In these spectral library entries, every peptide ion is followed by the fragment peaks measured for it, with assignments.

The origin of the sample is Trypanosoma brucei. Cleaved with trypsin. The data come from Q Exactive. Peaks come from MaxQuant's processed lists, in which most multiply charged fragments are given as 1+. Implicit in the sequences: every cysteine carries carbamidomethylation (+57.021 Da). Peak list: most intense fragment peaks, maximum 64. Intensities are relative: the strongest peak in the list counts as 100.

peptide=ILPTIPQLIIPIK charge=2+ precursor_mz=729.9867
101.072(6) [Imm-Q], 110.072(6), 120.081(14), 129.102(8) [y1-H2O], 130.086(5) [y1-NH3], 133.086(20),
136.076(12), 141.102(3), 143.118(2), 147.113(11) [y1], 157.133(7), 159.092(7),
169.098(4), 171.113(8), 173.129(6), 175.119(10), 177.112(7), 181.097(34),
183.149(4), 185.129(12), 186.124(7), 199.108(22), 199.181(23) [a2], 201.124(11),
211.144(6), 214.119(3), 226.119(6), 227.176(11) [b2], 234.144(5), 256.167(8),
294.182(24) [int(LPT-H2O)], 312.191(7) [int(LPT)], 327.203(4), 339.203(10) [int(IPQ)], 347.230(2), 357.250(19) [y3],
376.114(10), 407.267(6) [b4-H2O], 424.294(3), 435.729(2), 452.288(21) [int(IPQL)], 460.312(2),
470.333(6) [y4], 517.849(2) [y9++], 544.249(4), 565.373(20) [int(PQLII)], 575.335(2), 625.320(2),
643.322(2), 674.408(2), 682.349(7), 740.341(2), 757.363(19), 763.468(3) [b7],
870.442(7), 874.514(6), 921.615(100) [y8], 923.608(2), 1002.580(3), 1133.614(7),
1232.794(14) [y11], 1232.807(9), 1357.660(5), 1947.942(9)
Match confidence: 99%

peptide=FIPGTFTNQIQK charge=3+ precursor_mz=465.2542
101.072(7) [Imm-Q], 102.056(10), 110.072(13), 116.071(5), 120.081(100) [Imm-F], 127.087(5) [int(PG-CO)],
129.103(29) [y1-H2O], 130.065(4), 130.087(15) [y1-NH3], 136.076(41), 143.118(3), 147.113(28) [y1],
155.082(12) [int(PG)], 157.134(5), 158.093(3), 159.092(4), 161.092(3), 169.133(6),
171.149(4), 173.129(12), 175.119(16), 185.165(12), 186.124(5), 197.129(9),
200.140(3), 201.124(6), 207.113(6), 213.160(6), 214.119(4), 215.139(8),
233.165(49) [a2], 238.119(9) [int(PGT-H2O)], 240.135(5), 242.150(4) [int(QI)], 243.110(4) [int(NQ)], 243.134(5),
249.160(16), 256.130(11) [int(PGT)], 257.160(6) [y2-H2O], 258.145(15) [y2-NH3], 261.161(9) [b2], 275.172(5) [y2],
361.027(10), 385.189(4), 388.256(5) [y3], 389.242(4), 403.200(6) [int(PGTF)], 407.266(3),
431.088(4), 482.309(5), 516.307(8), 520.351(4), 558.295(5) [y10-H2O++], 589.356(16),
603.326(6), 613.332(6) [y5-NH3], 628.379(3), 630.359(13) [y5], 649.398(5), 651.342(14),
688.425(5), 731.408(8) [y6], 1036.535(5), 1160.587(8)
Match confidence: 99%

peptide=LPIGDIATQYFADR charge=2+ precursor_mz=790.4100
101.072(12) [Imm-Q], 102.056(9), 110.072(21), 120.081(38) [Imm-F], 129.103(31), 130.066(18),
130.087(10), 131.082(9), 131.118(7), 136.076(54) [Imm-Y], 143.118(7), 147.113(18),
155.082(7), 157.134(9), 159.077(10), 159.092(39), 169.134(15), 173.129(8),
175.119(47) [y1], 183.150(81) [a2], 197.129(12), 201.124(10), 211.145(64) [b2], 221.129(14),
228.135(9), 243.134(8), 249.125(11), 268.167(9) [int(PIG)], 274.122(10), 286.140(13) [int(IGD)],
324.227(8) [b3], 333.192(9), 381.250(8) [b4], 383.193(38) [int(PIGD)], 496.276(22) [b5], 508.253(9) [y4],
671.314(7) [y5], 687.361(10), 744.786(7), 749.423(8), 767.448(14), 799.380(11) [y6],
807.364(16), 821.451(9), 847.436(7), 866.507(11), 900.425(33) [y7], 920.461(19),
921.448(8), 953.469(8), 971.459(74) [y8], 1019.508(8), 1031.550(10), 1084.545(37) [y9],
1090.559(8), 1199.584(10) [y10], 1205.572(8), 1256.593(100) [y11], 1304.643(12), 1369.677(45) [y12],
1373.705(22), 1463.552(10), 1466.724(34) [y13], 1560.547(15)
Match confidence: 99%

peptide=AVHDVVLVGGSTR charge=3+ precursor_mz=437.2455
110.072(6) [Imm-H], 112.088(2) [Imm-R-NH3], 116.071(1), 120.081(5), 129.103(4) [int(VG-CO)], 136.076(2),
143.118(2) [a2], 157.097(2) [int(VG)], 157.134(9), 158.092(3) [y1-NH3], 171.113(2) [b2], 171.149(5) [int(VV-CO)],
175.119(12) [y1], 185.129(6), 185.165(5) [int(VL-CO)], 191.118(2), 199.144(2) [int(VV)], 201.609(1) [y4-H2O++],
213.159(2) [int(VL)], 230.119(2) [y5-H2O++], 253.093(7) [int(HD)], 259.140(3) [y2-NH3], 276.167(2) [y2], 284.197(2),
285.120(2), 290.161(1) [b3-H2O], 308.172(5) [b3], 334.151(1), 346.173(1) [y3-NH3], 352.161(6) [int(VHD)],
363.199(4) [y3], 387.696(1), 391.194(2), 420.220(15) [y4], 423.197(20) [b4], 451.231(6) [int(VHDV)],
459.232(2) [y5-H2O], 460.215(5) [y5-NH3], 477.242(100) [y5], 490.263(7), 494.272(7) [a5], 502.296(2),
522.268(35) [b5], 536.284(2), 550.301(2), 558.343(1), 564.315(2), 576.310(33) [y6],
589.332(8), 593.341(9) [a6], 621.336(42) [b6], 635.352(7), 654.216(2), 663.385(1),
676.304(3), 688.397(17), 702.413(2), 706.426(4) [a7], 734.421(18) [b7], 775.369(4),
792.394(21), 810.405(5), 1292.621(1), 1310.644(3)
Match confidence: 99%

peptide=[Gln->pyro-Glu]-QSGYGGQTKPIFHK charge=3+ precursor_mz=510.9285
101.071(7) [Imm-Q], 110.072(19) [Imm-H], 119.049(3), 120.081(21) [Imm-F], 126.055(6), 129.103(29) [y1-H2O],
130.087(8) [y1-NH3], 136.076(100) [Imm-Y], 147.113(11) [y1], 159.092(3), 171.077(6) [a2], 171.149(5),
173.129(8), 175.119(5), 181.061(9) [b2-H2O], 187.144(4), 191.118(7), 193.097(26) [int(GY-CO)],
199.072(7) [b2], 201.124(4), 219.114(3), 219.149(10), 221.093(3) [int(GY)], 230.150(7) [int(TK)],
234.145(8), 243.109(5) [int(GGQ)], 266.162(7) [y2-H2O], 284.172(11) [y2], 285.135(4) [int(FH)], 344.157(8) [int(GGQT)],
373.190(4), 391.161(11), 431.240(7) [y3], 448.218(6), 476.276(4), 490.787(3) [y8-H2O++],
495.270(3) [int(PIFH)], 517.297(4), 561.299(4), 587.298(4), 605.327(3), 613.344(7),
623.364(6), 630.346(20), 641.377(34) [y5], 662.348(10), 701.384(8), 758.379(4),
769.474(6) [y6], 776.390(13), 785.430(4), 819.458(4), 829.458(7), 848.452(37),
870.522(7) [y7], 966.515(9), 984.526(8), 1055.602(10) [y9], 1077.593(3), 1094.610(18) [y10-H2O],
1112.622(69) [y10], 1275.683(6) [y11], 1314.698(5) [y12-H2O], 1332.703(8) [y12]
Match confidence: 99%